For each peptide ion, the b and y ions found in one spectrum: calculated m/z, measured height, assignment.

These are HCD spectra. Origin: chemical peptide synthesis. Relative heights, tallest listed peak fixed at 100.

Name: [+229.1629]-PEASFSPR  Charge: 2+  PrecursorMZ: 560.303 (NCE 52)
```text
    Mz 175.119 Int 88 [y1]
    Mz 272.172 Int 59 [y2]
    Mz 327.223 Int 3 [b1]
    Mz 359.204 Int 15 [y3]
    Mz 456.266 Int 100 [b2]
    Mz 506.272 Int 9 [y4]
    Mz 527.303 Int 73 [b3]
    Mz 593.304 Int 9 [y5]
    Mz 614.335 Int 79 [b4]
    Mz 664.341 Int 20 [y6]
    Mz 761.403 Int 8 [b5]
    Mz 793.384 Int 6 [y7]
    Mz 848.435 Int 3 [b6]
```

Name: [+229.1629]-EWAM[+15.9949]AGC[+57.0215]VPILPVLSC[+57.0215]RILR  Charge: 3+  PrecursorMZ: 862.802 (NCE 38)
```text
    Mz 175.119 Int 87 [y1]
    Mz 288.203 Int 18 [y2]
    Mz 359.213 Int 100 [b1]
    Mz 401.287 Int 11 [y3]
    Mz 545.292 Int 44 [b2]
    Mz 557.332 Int 53 [y9^2]
    Mz 613.874 Int 22 [y10^2]
    Mz 616.329 Int 89 [b3]
    Mz 718.942 Int 76 [y12^2]
    Mz 763.365 Int 40 [b4]
    Mz 834.402 Int 11 [b5]
    Mz 877.002 Int 9 [y15^2]
    Mz 891.423 Int 40 [b6]
    Mz 912.521 Int 22 [y16^2]
    Mz 917.535 Int 9 [y7]
    Mz 1051.454 Int 29 [b7]
    Mz 1113.656 Int 53 [y9]
    Mz 1150.522 Int 24 [b8]
    Mz 1436.877 Int 11 [y12]
```

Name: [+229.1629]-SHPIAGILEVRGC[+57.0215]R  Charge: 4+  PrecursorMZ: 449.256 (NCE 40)
```text
    Mz 175.119 Int 42 [y1]
    Mz 227.634 Int 9 [b2^2]
    Mz 276.161 Int 3 [b3^2]
    Mz 317.202 Int 61 [b1]
    Mz 324.174 Int 29 [y5^2]
    Mz 332.703 Int 3 [b4^2]
    Mz 335.150 Int 3 [y2]
    Mz 368.221 Int 3 [b5^2]
    Mz 388.695 Int 2 [y6^2]
    Mz 392.171 Int 17 [y3]
    Mz 396.732 Int 8 [b6^2]
    Mz 445.237 Int 6 [y7^2]
    Mz 454.261 Int 100 [b2]
    Mz 468.284 Int 3 [b11^3]
    Mz 501.779 Int 5 [y8^2]
    Mz 530.290 Int 20 [y9^2]
    Mz 565.809 Int 62 [y10^2]
    Mz 622.351 Int 20 [y11^2]
    Mz 647.341 Int 2 [y5]
    Mz 664.398 Int 2 [b4]
    Mz 670.877 Int 3 [y12^2]
    Mz 776.383 Int 2 [y6]
    Mz 792.457 Int 3 [b6]
    Mz 889.467 Int 2 [y7]
    Mz 1059.573 Int 2 [y9]
```

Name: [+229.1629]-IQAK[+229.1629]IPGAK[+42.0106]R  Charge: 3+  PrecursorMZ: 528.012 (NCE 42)
```text
    Mz 175.119 Int 72 [y1]
    Mz 285.672 Int 6 [y5^2]
    Mz 343.254 Int 42 [b1]
    Mz 416.262 Int 7 [y3]
    Mz 450.308 Int 100 [b4^2]
    Mz 471.313 Int 27 [b2]
    Mz 473.283 Int 10 [y4]
    Mz 506.850 Int 49 [b5^2]
    Mz 520.843 Int 6 [y7^2]
    Mz 542.350 Int 15 [b3]
    Mz 556.361 Int 14 [y8^2]
    Mz 570.336 Int 96 [y5]
    Mz 583.887 Int 35 [b7^2]
    Mz 619.405 Int 22 [b8^2]
    Mz 620.390 Int 43 [y9^2]
    Mz 683.420 Int 17 [y6]
    Mz 704.458 Int 17 [b9^2]
```

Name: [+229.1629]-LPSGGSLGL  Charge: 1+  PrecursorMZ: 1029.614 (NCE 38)
```text
    Mz 189.123 Int 2 [y2]
    Mz 302.207 Int 3 [y3]
    Mz 343.254 Int 100 [b1]
    Mz 440.307 Int 5 [b2]
    Mz 527.339 Int 9 [b3]
    Mz 584.361 Int 7 [b4]
    Mz 590.314 Int 2 [y7]
    Mz 641.382 Int 10 [b5]
    Mz 687.367 Int 20 [y8]
    Mz 728.414 Int 17 [b6]
    Mz 841.498 Int 5 [b7]
    Mz 898.520 Int 3 [b8]
```